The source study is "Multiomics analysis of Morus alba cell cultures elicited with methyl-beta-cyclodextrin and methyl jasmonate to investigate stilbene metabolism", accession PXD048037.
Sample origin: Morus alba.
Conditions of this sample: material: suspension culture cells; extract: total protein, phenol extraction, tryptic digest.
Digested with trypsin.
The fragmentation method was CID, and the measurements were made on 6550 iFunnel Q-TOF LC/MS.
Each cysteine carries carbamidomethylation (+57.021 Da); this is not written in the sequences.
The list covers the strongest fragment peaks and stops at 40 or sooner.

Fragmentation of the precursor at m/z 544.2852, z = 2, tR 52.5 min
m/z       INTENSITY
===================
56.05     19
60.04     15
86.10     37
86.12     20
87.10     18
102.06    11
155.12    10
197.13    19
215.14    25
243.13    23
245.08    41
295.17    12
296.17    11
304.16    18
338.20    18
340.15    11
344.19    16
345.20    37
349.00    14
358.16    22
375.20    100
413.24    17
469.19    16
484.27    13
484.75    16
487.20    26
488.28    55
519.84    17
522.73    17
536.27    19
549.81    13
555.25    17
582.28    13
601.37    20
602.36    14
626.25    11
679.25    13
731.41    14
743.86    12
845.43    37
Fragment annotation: 304.16 y2 +ER, 375.20 y3 +A, 488.28 y4 +I, 601.37 y5 +I, 845.43 y7 +DE, 243.13 b2 +EL, 358.16 b3 +D, 487.20 b4 +E, 340.15 b3-H2O, 469.19 b4-H2O, 582.28 b5-H2O, 102.06 a1, 215.14 a2, 245.08 internal-DE, 86.10 imm. L/I
Top candidate: ELDEIIAER (99%)
Theoretical neutral mass: 1086.5557 Da | Intensity explained: 53% | Backbone bonds with an ion: 6 of 8 | Observed mass: 1086.556 Da | Order not fixed by the main ion series: E1-L2, E8-R9